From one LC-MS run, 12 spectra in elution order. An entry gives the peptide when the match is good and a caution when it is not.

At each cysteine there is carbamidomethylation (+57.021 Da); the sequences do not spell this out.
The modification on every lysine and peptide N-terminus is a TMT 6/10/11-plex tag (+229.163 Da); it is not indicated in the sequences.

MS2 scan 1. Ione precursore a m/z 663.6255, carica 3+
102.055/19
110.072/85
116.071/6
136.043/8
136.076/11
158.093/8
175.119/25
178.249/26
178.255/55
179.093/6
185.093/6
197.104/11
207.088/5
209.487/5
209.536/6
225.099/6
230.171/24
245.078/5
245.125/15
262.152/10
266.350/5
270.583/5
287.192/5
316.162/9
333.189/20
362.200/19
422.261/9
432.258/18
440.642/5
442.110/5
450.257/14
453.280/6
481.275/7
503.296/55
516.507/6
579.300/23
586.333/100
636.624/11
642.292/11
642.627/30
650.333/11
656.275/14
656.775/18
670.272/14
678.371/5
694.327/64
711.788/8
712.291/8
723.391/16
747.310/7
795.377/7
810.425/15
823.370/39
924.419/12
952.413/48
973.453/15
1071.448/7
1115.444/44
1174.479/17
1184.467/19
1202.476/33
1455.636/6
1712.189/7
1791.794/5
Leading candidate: GYEDEEM[+31.9898]SHM[+15.9949]AVASR
Chance of being right: 0.90
Also possible: none in contention
Precursor error: +4.6 ppm
Precursor neutral mass: 1987.855 Da
Residues whose order the peaks leave open: none
Peak assignments:
* 175.119 = y1+
* 262.152 = y2+
* 333.189 = y3+
* 432.258 = y4+
* 503.296 = y5+
* 650.333 = y6+
* 287.192 = b1+
* 450.257 = b2+
* 579.300 = b3+
* 694.327 = b4+
* 823.370 = b5+
* 952.413 = b6+
* 1115.444 = b7+
* 1202.476 = b8+
* 670.272 = b9++
* 158.093 = y1-NH3+
* 245.125 = y2-NH3+
* 316.162 = y3-NH3+
* 586.333 = y6-CH4SO+
* 723.391 = y7-CH4SO+
* 810.425 = y8-CH4SO+
* 973.453 = y9-CH4SO+
* 1184.467 = b8-H2O+
* 422.261 = a2+
* 795.377 = a5+
* 924.419 = a6+
* 1174.479 = a8+
* 642.292 = precursor-CH4SO+++
* 197.104 = int(SH-CO)
* 207.088 = int(SH-H2O)
* 225.099 = int(SH)
* 245.078 = int(ED)
* 102.055 = Imm-E
* 110.072 = Imm-H
* 136.076 = Imm-Y
* 230.171 = tag ion

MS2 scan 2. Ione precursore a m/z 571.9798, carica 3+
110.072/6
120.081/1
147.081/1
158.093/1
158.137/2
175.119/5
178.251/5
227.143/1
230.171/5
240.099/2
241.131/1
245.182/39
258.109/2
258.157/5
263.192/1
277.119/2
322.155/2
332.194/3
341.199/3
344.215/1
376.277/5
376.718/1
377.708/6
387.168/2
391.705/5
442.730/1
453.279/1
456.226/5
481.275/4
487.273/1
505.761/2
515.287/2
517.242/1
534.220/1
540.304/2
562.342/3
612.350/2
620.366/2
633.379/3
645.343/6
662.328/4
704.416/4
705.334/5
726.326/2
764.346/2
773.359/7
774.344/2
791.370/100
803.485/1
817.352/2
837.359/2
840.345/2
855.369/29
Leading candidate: EQTGHEVAAAN[+0.9840]K
Chance of being right: 0.85
Also possible: none in contention
Precursor error: +4.5 ppm
Precursor neutral mass: 1712.918 Da
Residues whose order the peaks leave open: E1-Q2, T3-G4, A10-N11
Peak assignments:
* 376.277 = y1+
* 562.342 = y3+
* 633.379 = y4+
* 704.416 = y5+
* 803.485 = y6+
* 487.273 = b2+
* 645.343 = b4+
* 391.705 = b5++
* 456.226 = b6++
* 505.761 = b7++
* 110.072 = Imm-H
* 230.171 = tag ion

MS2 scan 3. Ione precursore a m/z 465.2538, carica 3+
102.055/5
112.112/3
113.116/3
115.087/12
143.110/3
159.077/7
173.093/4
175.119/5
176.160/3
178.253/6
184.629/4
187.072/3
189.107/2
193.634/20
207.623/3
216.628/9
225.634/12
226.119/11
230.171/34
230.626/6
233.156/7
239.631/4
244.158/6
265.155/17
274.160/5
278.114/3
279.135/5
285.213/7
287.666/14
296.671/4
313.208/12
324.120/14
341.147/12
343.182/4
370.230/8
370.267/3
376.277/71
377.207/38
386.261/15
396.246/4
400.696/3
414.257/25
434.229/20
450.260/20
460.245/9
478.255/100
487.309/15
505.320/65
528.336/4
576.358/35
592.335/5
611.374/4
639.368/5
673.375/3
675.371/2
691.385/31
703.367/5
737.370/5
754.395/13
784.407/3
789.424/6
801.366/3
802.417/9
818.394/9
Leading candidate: M[+15.9949]TPQDAEK
Chance of being right: 0.99
Also possible: none in contention
Precursor error: +5.1 ppm
Precursor neutral mass: 1392.740 Da
Residues whose order the peaks leave open: P3-Q4
Peak assignments:
* 376.277 = y1+
* 505.320 = y2+
* 576.358 = y3+
* 691.385 = y4+
* 377.207 = b1+
* 478.255 = b2+
* 703.367 = b4+
* 818.394 = b5+
* 487.309 = y2-H2O+
* 244.158 = y2-H2O++
* 673.375 = y4-H2O+
* 802.417 = y5-NH3+
* 414.257 = b2-CH4SO+
* 460.245 = b2-H2O+
* 639.368 = b4-CH4SO+
* 754.395 = b5-CH4SO+
* 801.366 = b5-NH3+
* 450.260 = a2+
* 675.371 = a4+
* 159.077 = int(DA-CO)
* 187.072 = int(DA)
* 226.119 = int(PQ)
* 341.147 = int(PQD)
* 102.055 = Imm-E
* 230.171 = tag ion

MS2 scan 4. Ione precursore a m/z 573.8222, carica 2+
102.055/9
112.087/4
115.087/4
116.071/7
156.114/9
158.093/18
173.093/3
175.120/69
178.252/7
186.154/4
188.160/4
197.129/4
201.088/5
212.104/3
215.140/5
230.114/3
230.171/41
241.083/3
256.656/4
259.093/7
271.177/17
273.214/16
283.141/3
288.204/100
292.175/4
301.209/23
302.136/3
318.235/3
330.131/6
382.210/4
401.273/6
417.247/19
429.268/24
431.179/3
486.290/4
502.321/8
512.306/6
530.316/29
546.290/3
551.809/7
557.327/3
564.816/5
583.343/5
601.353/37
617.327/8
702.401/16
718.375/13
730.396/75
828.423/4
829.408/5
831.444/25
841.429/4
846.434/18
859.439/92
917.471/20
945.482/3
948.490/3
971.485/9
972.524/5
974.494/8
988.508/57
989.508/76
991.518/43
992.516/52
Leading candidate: AQTAEEIR
Chance of being right: 0.99
Also possible: none in contention
Precursor error: +4.8 ppm
Precursor neutral mass: 1145.630 Da
Residues whose order the peaks leave open: none
Peak assignments:
* 175.120 = y1+
* 288.204 = y2+
* 417.247 = y3+
* 546.290 = y4+
* 617.327 = y5+
* 718.375 = y6+
* 846.434 = y7+
* 301.209 = b1+
* 429.268 = b2+
* 530.316 = b3+
* 601.353 = b4+
* 730.396 = b5+
* 859.439 = b6+
* 972.524 = b7+
* 158.093 = y1-NH3+
* 271.177 = y2-NH3+
* 828.423 = y7-H2O+
* 829.408 = y7-NH3+
* 512.306 = b3-H2O+
* 583.343 = b4-H2O+
* 841.429 = b6-H2O+
* 273.214 = a1+
* 401.273 = a2+
* 502.321 = a3+
* 702.401 = a5+
* 831.444 = a6+
* 564.816 = precursor-H2O++
* 173.093 = int(TA)
* 201.088 = int(AE)
* 212.104 = int(QT-H2O)
* 230.114 = int(QT)
* 241.083 = int(EE-H2O)
* 259.093 = int(EE)
* 302.136 = int(TAE)
* 330.131 = int(AEE)
* 431.179 = int(TAEE)
* 102.055 = Imm-E
* 112.087 = Imm-R-NH3
* 230.171 = tag ion

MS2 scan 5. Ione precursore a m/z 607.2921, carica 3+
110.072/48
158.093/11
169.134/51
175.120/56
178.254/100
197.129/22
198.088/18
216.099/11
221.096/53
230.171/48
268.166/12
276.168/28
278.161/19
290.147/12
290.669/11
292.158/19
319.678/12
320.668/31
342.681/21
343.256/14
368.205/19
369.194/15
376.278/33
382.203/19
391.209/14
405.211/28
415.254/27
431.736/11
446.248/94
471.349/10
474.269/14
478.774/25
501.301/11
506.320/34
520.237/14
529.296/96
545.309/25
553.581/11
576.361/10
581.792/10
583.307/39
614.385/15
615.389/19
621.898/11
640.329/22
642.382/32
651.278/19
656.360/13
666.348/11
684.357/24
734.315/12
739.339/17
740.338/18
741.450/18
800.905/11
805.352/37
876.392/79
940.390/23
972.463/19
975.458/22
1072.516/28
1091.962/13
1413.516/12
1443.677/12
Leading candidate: TDHTPVAAM[+15.9949]MDETR
Chance of being right: 0.95
Also possible: none in contention
Precursor error: +5.6 ppm
Precursor neutral mass: 1818.854 Da
Residues whose order the peaks leave open: T1-D2, A7-M9
Peak assignments:
* 175.120 = y1+
* 276.168 = y2+
* 405.211 = y3+
* 520.237 = y4+
* 651.278 = y5+
* 940.390 = y8+
* 446.248 = b2+
* 583.307 = b3+
* 292.158 = b3++
* 684.357 = b4+
* 342.681 = b4++
* 391.209 = b5++
* 158.093 = y1-NH3+
* 734.315 = y6-CH4SO+
* 805.352 = y7-CH4SO+
* 876.392 = y8-CH4SO+
* 975.458 = y9-CH4SO+
* 1072.516 = y10-CH4SO+
* 666.348 = b4-H2O+
* 382.203 = b5-H2O++
* 431.736 = b6-H2O++
* 656.360 = a4+
* 268.166 = int(PVA)
* 110.072 = Imm-H
* 230.171 = tag ion

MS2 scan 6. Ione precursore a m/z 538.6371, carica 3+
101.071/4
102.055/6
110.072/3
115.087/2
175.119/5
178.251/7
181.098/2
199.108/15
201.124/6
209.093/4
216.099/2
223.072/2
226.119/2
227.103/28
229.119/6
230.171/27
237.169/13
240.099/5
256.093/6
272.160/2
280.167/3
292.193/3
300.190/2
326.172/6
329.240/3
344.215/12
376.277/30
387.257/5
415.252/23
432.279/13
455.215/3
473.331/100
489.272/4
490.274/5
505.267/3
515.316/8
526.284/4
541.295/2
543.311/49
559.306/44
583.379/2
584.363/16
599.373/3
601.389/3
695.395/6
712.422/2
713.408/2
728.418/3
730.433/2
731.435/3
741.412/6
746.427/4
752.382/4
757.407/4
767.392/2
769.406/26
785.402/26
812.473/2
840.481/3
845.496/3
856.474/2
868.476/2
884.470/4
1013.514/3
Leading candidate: NAQP[+15.9949]EVEQPK
Chance of being right: 0.65
Also possible: none in contention
Precursor neutral mass: 1612.889 Da
Peak assignments:
* 376.277 = y1+
* 473.331 = y2+
* 237.169 = y2++
* 601.389 = y3+
* 730.433 = y4+
* 344.215 = b1+
* 415.252 = b2+
* 543.311 = b3+
* 785.402 = b5+
* 884.470 = b6+
* 1013.514 = b7+
* 583.379 = y3-H2O+
* 584.363 = y3-NH3+
* 712.422 = y4-H2O+
* 713.408 = y4-NH3+
* 812.473 = y5-NH3+
* 526.284 = b3-NH3+
* 767.392 = b5-H2O+
* 387.257 = a2+
* 515.316 = a3+
* 757.407 = a5+
* 856.474 = a6+
* 201.124 = int(EV-CO)
* 226.119 = int(QP)
* 229.119 = int(EV)
* 101.071 = Imm-Q
* 102.055 = Imm-E
* 230.171 = tag ion

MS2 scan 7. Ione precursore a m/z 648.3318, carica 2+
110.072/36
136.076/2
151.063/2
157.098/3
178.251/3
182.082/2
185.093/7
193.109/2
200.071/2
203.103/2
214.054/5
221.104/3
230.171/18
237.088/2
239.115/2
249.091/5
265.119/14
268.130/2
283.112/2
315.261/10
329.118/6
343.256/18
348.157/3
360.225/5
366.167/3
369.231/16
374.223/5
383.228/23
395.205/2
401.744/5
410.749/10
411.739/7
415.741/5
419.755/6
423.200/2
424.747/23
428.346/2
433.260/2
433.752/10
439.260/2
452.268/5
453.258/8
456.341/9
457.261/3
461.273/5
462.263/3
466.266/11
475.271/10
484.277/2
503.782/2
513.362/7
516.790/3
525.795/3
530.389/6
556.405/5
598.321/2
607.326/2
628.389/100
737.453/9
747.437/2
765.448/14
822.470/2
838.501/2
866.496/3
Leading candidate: IIGDHTTM[+15.9949]Y
Chance of being right: 0.99
Also possible: none in contention
Precursor error: +4.6 ppm
Precursor neutral mass: 1294.649 Da
Residues whose order the peaks leave open: none
Peak assignments:
* 182.082 = y1+
* 329.118 = y2+
* 343.256 = b1+
* 456.341 = b2+
* 513.362 = b3+
* 628.389 = b4+
* 765.448 = b5+
* 383.228 = b5++
* 866.496 = b6+
* 433.752 = b6++
* 484.277 = b7++
* 265.119 = y2-CH4SO+
* 366.167 = y3-CH4SO+
* 747.437 = b5-H2O+
* 374.223 = b5-H2O++
* 424.747 = b6-H2O++
* 475.271 = b7-H2O++
* 315.261 = a1+
* 428.346 = a2+
* 737.453 = a5+
* 838.501 = a6+
* 185.093 = int(TT-H2O)
* 203.103 = int(TT)
* 221.104 = int(HT-H2O)
* 239.115 = int(HT)
* 249.091 = int(TM[+15.9949])
* 423.200 = int(IGDH)
* 110.072 = Imm-H
* 136.076 = Imm-Y
* 230.171 = tag ion

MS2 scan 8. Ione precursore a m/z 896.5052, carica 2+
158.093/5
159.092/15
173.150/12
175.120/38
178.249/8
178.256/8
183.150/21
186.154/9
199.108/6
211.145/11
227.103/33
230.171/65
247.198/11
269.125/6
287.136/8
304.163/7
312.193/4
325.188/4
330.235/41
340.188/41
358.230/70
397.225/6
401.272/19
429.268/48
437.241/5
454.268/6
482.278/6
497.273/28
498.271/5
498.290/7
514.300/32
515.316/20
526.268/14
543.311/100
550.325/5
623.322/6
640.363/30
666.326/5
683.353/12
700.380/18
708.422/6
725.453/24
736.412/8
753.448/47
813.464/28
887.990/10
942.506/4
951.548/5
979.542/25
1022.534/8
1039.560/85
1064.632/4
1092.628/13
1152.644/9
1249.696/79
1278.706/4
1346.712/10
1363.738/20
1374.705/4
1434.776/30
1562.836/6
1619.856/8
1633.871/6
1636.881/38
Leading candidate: QANPIPEIWPIER
Chance of being right: 0.99
Also possible: none in contention
Precursor error: +4.3 ppm
Precursor neutral mass: 1790.996 Da
Residues whose order the peaks leave open: P10-I11
Peak assignments:
* 175.120 = y1+
* 304.163 = y2+
* 514.300 = y4+
* 700.380 = y5+
* 813.464 = y6+
* 942.506 = y7+
* 1039.560 = y8+
* 1152.644 = y9+
* 1249.696 = y10+
* 1363.738 = y11+
* 1434.776 = y12+
* 358.230 = b1+
* 429.268 = b2+
* 543.311 = b3+
* 640.363 = b4+
* 753.448 = b5+
* 979.542 = b7+
* 1092.628 = b8+
* 1278.706 = b9+
* 158.093 = y1-NH3+
* 287.136 = y2-NH3+
* 497.273 = y4-NH3+
* 683.353 = y5-NH3+
* 1022.534 = y8-NH3+
* 1346.712 = y11-NH3+
* 330.235 = a1+
* 401.272 = a2+
* 515.316 = a3+
* 725.453 = a5+
* 951.548 = a7+
* 1064.632 = a8+
* 887.990 = precursor-NH3++
* 183.150 = int(PI-CO)
* 199.108 = int(PE-CO)
* 211.145 = int(PI)
* 227.103 = int(PE)
* 325.188 = int(NPI)
* 340.188 = int(IPE)
* 397.225 = int(IWP)
* 437.241 = int(PIPE)
* 526.268 = int(PEIW)
* 550.325 = int(PIPEI)
* 623.322 = int(PEIWP)
* 159.092 = Imm-W
* 230.171 = tag ion

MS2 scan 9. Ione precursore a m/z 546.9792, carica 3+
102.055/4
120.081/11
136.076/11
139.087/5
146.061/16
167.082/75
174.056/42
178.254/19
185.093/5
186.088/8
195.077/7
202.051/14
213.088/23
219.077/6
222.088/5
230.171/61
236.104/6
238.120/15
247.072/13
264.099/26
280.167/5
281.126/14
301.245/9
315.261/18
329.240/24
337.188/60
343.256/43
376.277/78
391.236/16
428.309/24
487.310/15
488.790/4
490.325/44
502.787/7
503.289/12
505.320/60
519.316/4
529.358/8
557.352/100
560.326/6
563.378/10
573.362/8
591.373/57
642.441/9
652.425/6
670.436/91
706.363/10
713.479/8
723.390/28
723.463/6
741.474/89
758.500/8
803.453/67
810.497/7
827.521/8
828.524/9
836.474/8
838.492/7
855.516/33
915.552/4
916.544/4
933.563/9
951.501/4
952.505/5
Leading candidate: IFTPDLW[+31.9898]EK
Chance of being right: 0.90
Also possible: none in contention
Precursor error: +5.3 ppm
Precursor neutral mass: 1637.916 Da
Residues whose order the peaks leave open: none
Peak assignments:
* 376.277 = y1+
* 505.320 = y2+
* 723.390 = y3+
* 836.474 = y4+
* 951.501 = y5+
* 343.256 = b1+
* 490.325 = b2+
* 591.373 = b3+
* 803.453 = b5+
* 916.544 = b6+
* 487.310 = y2-H2O+
* 706.363 = y3-NH3+
* 573.362 = b3-H2O+
* 315.261 = a1+
* 563.378 = a3+
* 102.055 = Imm-E
* 120.081 = Imm-F
* 230.171 = tag ion
* 952.505 = y5+ isotope

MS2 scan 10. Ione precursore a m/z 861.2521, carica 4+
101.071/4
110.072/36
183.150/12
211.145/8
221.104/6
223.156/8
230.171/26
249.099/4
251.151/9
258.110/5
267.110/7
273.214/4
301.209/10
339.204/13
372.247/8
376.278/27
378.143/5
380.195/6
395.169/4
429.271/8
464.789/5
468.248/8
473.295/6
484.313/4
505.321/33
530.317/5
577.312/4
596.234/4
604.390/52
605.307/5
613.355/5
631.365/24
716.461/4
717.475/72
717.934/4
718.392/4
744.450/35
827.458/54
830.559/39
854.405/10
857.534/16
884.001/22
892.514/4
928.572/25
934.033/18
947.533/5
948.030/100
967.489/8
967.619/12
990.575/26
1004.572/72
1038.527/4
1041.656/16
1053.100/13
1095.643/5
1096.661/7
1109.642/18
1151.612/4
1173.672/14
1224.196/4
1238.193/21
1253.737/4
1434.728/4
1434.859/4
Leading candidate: AATGTIIALPDREDIQLPIQEHLIVEK
Chance of being right: 0.99
Also possible: none in contention
Precursor error: +4.2 ppm
Precursor neutral mass: 3440.979 Da
Residues whose order the peaks leave open: P10-D11, R12-D14
Peak assignments:
* 376.278 = y1+
* 505.321 = y2+
* 604.390 = y3+
* 717.475 = y4+
* 830.559 = y5+
* 967.619 = y6+
* 484.313 = y6++
* 1096.661 = y7+
* 1434.859 = y10+
* 717.934 = y10++
* 990.575 = y24+++
* 301.209 = b1+
* 372.247 = b2+
* 473.295 = b3+
* 530.317 = b4+
* 631.365 = b5+
* 744.450 = b6+
* 857.534 = b7+
* 928.572 = b8+
* 1041.656 = b9+
* 1253.737 = b11+
* 827.458 = b14++
* 884.001 = b15++
* 948.030 = b16++
* 1004.572 = b17++
* 1053.100 = b18++
* 1109.642 = b19++
* 1173.672 = b20++
* 1238.193 = b21++
* 613.355 = b5-H2O+
* 273.214 = a1+
* 183.150 = int(LP-CO)
* 211.145 = int(LP)
* 223.156 = int(HL-CO)
* 249.099 = int(EH-H2O)
* 251.151 = int(HL)
* 258.110 = int(QE)
* 267.110 = int(EH)
* 339.204 = int(QLP)
* 380.195 = int(EHL)
* 395.169 = int(QEH)
* 468.248 = int(PIQE)
* 605.307 = int(PIQEH)
* 718.392 = int(PIQEHL)
* 101.071 = Imm-Q
* 110.072 = Imm-H
* 230.171 = tag ion

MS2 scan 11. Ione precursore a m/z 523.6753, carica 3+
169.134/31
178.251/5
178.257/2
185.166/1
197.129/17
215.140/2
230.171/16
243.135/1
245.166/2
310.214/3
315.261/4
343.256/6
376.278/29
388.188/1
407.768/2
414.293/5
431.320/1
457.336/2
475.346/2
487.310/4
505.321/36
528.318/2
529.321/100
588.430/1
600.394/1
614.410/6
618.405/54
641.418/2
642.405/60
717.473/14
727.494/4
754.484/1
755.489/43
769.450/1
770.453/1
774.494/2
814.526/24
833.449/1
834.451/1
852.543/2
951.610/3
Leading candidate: IADILPVLEK
Chance of being right: 0.99
Also possible: none in contention
Precursor error: +5.5 ppm
Precursor neutral mass: 1568.004 Da
Residues whose order the peaks leave open: none
Peak assignments:
* 376.278 = y1+
* 505.321 = y2+
* 618.405 = y3+
* 717.473 = y4+
* 814.526 = y5+
* 407.768 = y5++
* 343.256 = b1+
* 414.293 = b2+
* 529.321 = b3+
* 642.405 = b4+
* 755.489 = b5+
* 852.543 = b6+
* 951.610 = b7+
* 487.310 = y2-H2O+
* 600.394 = y3-H2O+
* 315.261 = a1+
* 614.410 = a4+
* 727.494 = a5+
* 169.134 = int(PV-CO)
* 197.129 = int(PV)
* 215.140 = int(LE-CO)
* 243.135 = int(LE)
* 310.214 = int(LPV)
* 230.171 = tag ion

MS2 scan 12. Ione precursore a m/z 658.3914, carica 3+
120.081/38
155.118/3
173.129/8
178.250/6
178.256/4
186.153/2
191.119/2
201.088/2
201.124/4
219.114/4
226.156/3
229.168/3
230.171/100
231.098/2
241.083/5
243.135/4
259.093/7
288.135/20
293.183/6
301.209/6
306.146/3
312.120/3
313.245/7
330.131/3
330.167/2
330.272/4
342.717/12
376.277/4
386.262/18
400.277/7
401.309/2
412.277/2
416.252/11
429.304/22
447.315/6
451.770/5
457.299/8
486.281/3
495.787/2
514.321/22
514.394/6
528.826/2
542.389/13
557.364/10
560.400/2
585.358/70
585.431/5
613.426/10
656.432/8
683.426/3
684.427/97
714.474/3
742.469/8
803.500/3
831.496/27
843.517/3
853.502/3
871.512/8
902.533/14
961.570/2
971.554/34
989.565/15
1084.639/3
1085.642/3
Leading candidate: no peptide assigned
Precursor neutral mass: 1972.152 Da

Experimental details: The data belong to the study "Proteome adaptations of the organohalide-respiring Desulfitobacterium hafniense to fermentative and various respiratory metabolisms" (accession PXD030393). Species sampled: Desulfitobacterium hafniense DCB-2. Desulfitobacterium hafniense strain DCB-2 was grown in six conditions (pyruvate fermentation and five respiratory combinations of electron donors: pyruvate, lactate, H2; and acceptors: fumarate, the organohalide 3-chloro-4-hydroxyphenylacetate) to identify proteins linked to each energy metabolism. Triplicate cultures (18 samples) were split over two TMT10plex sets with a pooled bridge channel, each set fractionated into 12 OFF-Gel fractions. Sample conditions: strain: DCB-2; material: cells; extract: OFF-Gel peptide fraction; fraction: 02. The enzyme used for digestion was trypsin. Spectra were recorded on Orbitrap Fusion Lumos using HCD fragmentation.